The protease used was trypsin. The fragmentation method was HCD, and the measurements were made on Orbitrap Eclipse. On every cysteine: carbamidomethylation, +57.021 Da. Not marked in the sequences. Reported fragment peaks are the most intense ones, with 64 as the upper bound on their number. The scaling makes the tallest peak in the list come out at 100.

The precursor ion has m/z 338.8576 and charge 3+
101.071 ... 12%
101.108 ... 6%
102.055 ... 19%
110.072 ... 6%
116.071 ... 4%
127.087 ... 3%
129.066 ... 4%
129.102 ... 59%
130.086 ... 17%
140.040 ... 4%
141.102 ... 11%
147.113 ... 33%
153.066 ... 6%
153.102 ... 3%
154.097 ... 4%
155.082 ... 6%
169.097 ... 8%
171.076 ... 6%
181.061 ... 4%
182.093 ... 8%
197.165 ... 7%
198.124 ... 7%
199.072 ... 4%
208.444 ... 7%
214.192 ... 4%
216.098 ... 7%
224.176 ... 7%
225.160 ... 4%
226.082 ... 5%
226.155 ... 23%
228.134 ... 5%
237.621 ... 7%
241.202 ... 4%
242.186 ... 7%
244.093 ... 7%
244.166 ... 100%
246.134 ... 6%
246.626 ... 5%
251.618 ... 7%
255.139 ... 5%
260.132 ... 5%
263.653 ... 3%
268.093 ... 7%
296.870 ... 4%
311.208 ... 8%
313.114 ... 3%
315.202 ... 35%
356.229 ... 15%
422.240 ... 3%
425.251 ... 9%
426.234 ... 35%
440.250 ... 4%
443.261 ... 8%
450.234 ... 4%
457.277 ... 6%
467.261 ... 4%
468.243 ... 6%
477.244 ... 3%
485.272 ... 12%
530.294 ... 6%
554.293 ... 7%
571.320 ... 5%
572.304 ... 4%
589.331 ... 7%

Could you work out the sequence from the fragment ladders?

With a charge of 3+, the precursor at m/z 338.8576 amounts to 1013.551 Da as a neutral molecule.

y series from the C-terminal end, starting value H2O + H+ (19.018):
y1 147.113: +128.095 = K
y2 244.166: +97.053 = P
y3 315.202: +71.036 = A
y4 443.261: +128.059 = Q
y5 530.294: +87.033 = S
How far from the last y ion to MH+? 484.26 = an open gap

b ladder as read from the N-terminus, with a proton (1.007) as the base:
b2 242.186: +241.179 = maybe K + L/I; order not shown
b3 356.229: +114.043 = N
b4 485.272: +129.043 = E
b5 572.304: +87.032 = S

Result: [241.179 Da]NESQAPK, incomplete where a mass is shown.

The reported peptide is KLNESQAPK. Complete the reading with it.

Gap 241.179 -> KL (241.179)
The whole peptide comes to 1013.551 Da, against 1013.551 measured.

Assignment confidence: confident, 99%
What each peak is: 147.11 [y1]; 244.17 [y2]; 315.20 [y3]; 443.26 [y4]; 530.29 [y5]; 242.19 [b2]; 356.23 [b3]; 485.27 [b4]; 572.30 [b5]; 129.10 [y1-H2O]; 130.09 [y1-NH3]; 226.16 [y2-H2O]; 425.25 [y4-H2O]; 426.23 [y4-NH3]; 224.18 [b2-H2O]; 225.16 [b2-NH3]; 467.26 [b4-H2O]; 468.24 [b4-NH3]; 554.29 [b5-H2O]; 101.11 [a1]; 214.19 [a2]; 457.28 [a4]; 141.10 [int AP-CO]; 169.10 [int AP]; 216.10 [int SQ]; 226.08 [int NE-H2O]; 228.13 [int LN]; 244.09 [int NE]; 101.07 [Q immonium]; 102.06 [E immonium]